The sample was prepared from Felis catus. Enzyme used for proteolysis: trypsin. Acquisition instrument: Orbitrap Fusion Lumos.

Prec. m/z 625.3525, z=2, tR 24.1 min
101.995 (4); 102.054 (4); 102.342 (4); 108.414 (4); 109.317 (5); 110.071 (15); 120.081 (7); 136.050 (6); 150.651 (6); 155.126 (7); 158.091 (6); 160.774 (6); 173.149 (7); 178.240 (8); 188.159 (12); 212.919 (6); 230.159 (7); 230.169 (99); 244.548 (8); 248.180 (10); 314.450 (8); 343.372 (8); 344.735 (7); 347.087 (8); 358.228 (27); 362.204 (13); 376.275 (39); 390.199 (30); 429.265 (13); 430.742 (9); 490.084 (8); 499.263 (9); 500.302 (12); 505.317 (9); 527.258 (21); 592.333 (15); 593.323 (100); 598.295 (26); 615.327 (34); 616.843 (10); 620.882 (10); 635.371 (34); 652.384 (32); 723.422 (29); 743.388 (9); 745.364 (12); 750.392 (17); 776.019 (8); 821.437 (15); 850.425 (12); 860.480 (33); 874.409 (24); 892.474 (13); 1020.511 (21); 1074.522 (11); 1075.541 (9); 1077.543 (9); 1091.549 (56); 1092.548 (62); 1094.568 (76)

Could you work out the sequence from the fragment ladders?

The precursor ion at m/z 625.3525 carries charge 2+, so its neutral mass is 1248.690 Da.

For the y series, read from the C-terminus and start from water plus a proton (19.018):
y1 376.275: +357.257 = K(+229.16)
y3 635.371: +259.096 = perhaps C(+57.02) + V, or M + Q (order unknown)
y? 821.437: +186.066 = perhaps W, or A + D, or E + G (order unknown)
y? 892.474: +71.037 = A
The whole peptide (MH+) lies 357.22 above the last y ion, matching Q with the terminal +229.16

Here is the b series, read from the N-terminus and starting from a proton (1.007):
b1 358.228: +357.221 = Q with the terminal +229.16
b2 429.265: +71.037 = A
b3 500.302: +71.037 = A
b4 615.327: +115.025 = D
b5 743.388: +128.061 = Q
Taking water and the last b ion from MH+ leaves 488.30 = perhaps K(+229.16) + M (order unknown)

Given the precursor mass, the b ion at 743.388 and the y ion at 376.275 break bonds that are 131.04 apart: M

Calculated mass 1248.690 Da; matched peptide (tmt)-QAADQMK(tmt).

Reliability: almost certain
Fragment ions: 230.169 = cleaved tag, 376.275 = y1, 615.327 = b4, 635.371 = y3, 358.228 = b1, 821.437 = y5, 429.265 = b2, 892.474 = y6, 500.302 = b3, 616.843 = parent-NH3++, 743.388 = b5